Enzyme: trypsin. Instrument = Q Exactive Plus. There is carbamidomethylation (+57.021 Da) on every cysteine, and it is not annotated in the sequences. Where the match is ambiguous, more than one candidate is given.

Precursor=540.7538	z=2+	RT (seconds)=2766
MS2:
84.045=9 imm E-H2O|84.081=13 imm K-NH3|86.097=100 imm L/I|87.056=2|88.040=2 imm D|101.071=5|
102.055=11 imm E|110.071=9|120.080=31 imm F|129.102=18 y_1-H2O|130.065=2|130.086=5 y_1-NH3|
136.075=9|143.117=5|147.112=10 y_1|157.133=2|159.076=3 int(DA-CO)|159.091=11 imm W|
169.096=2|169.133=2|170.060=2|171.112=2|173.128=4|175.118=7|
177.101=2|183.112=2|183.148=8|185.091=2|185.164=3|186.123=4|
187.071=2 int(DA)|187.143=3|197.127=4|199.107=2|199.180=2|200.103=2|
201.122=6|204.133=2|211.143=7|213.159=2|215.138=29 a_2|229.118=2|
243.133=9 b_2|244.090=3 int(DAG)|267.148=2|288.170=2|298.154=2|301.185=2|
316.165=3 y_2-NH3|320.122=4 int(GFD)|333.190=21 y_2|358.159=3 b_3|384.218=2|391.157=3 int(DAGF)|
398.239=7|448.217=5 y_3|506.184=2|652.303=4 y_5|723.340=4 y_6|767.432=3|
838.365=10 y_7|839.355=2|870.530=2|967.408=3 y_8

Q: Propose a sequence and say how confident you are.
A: LEDAGFDWK [firm]